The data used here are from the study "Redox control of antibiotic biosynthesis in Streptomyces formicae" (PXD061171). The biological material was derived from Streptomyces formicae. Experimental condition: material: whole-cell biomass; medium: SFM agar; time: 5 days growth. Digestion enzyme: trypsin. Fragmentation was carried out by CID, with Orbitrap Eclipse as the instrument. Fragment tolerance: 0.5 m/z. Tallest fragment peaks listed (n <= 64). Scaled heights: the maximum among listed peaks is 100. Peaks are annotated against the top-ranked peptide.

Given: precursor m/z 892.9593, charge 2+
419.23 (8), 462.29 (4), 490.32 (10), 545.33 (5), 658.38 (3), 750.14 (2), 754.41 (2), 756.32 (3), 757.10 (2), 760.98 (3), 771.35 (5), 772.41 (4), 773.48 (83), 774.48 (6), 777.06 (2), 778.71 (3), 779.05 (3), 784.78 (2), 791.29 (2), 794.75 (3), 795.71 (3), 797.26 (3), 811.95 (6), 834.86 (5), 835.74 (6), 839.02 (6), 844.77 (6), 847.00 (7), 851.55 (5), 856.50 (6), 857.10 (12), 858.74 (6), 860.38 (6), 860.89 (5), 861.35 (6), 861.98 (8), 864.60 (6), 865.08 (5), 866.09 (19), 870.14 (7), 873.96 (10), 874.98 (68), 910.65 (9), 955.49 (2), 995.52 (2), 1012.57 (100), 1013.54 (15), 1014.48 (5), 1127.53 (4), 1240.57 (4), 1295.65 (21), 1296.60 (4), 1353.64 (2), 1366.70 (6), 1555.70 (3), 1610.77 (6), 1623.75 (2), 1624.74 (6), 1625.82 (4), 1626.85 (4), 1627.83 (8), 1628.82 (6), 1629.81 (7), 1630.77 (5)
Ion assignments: y9 = 1012.57 | b5 = 773.48 | y12 = 1295.65 | y9 13C = 1013.54 | b2 = 490.32 | b1 = 419.23 | b13 = 1610.77 | y13 = 1366.70 | b5 13C = 774.48 | y6 = 771.35 | y4 = 545.33 | y10 = 1127.53 | b10 = 1240.57 | a2 = 462.29 | y12 13C = 1296.60 | b4 = 658.38 | b5-NH3 = 756.32 | y6-NH3 = 754.41 | y8 = 955.49 | y9-NH3 = 995.52 | b11 = 1353.64
Likeliest peptide: [TMTpro]-NAPADGPSPELQER - 0.99
Mods: a TMTpro tag on the N-terminus; Monoisotopic mass: 1783.9025 Da; Explained intensity: 50%; Backbone bonds with an ion: 9 of 13; Source protein: PhnB protein (KY5_4845, A0A291QEJ2); Species: Streptomyces formicae; Neutral mass: 1783.904 Da